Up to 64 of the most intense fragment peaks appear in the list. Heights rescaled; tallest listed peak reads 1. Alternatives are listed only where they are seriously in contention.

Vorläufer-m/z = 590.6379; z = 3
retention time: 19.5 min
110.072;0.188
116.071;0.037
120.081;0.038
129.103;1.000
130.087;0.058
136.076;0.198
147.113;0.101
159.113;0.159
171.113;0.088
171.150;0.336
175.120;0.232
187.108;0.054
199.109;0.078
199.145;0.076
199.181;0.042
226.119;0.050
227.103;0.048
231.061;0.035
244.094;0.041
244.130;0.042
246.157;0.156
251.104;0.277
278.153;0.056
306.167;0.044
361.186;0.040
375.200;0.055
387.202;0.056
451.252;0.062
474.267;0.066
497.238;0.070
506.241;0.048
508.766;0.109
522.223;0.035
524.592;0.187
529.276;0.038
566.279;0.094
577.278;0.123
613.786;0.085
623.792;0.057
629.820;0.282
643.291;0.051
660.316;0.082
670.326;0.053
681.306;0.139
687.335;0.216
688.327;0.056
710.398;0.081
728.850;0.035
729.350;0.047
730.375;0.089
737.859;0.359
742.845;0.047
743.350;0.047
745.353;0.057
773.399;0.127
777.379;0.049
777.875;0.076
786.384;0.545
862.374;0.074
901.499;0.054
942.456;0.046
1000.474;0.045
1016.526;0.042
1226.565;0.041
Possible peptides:
* VVPTDGGRYDVHLGER - high, 99%
Calculated monoisotopic mass: 1768.8856 Da
Precursor mass error: +3.5 ppm
Bonds covered: 9 of 15
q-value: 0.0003
Source protein: Triacylglycerol hydrolase DDHD2 (DDHD2, O94830)
Organism: Homo sapiens
Neutral mass: 1768.892 Da
Order taken from the database: G6-D10, G14-E15
Annotated peaks: y14^2 at 786.384, y13^2 at 737.859, a2 at 171.150, y11^2 at 629.820, y1 at 175.120, y12^2 at 687.335, imm Y at 136.076, imm H at 110.072, y14^3 at 524.592, y6 at 710.398, b2 at 199.145, y14-NH3^2 at 777.875, y4 at 474.267, y14-H2O^2 at 777.379, y13-NH3^2 at 729.350, y5^2 at 306.167, y3 at 361.186, y13-H2O^2 at 728.850

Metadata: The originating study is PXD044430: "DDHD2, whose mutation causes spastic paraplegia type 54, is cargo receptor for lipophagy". The sample material stems from Homo sapiens. Conditions of this sample: strain: 293T; material: cell lysate; genotype: FLAG-DDHD2 overexpression; treatment: oleic acid; extract: anti-FLAG immunoprecipitation. The digest was prepared with trypsin. The fragmentation method was HCD, and the measurements were made on Orbitrap Fusion Lumos.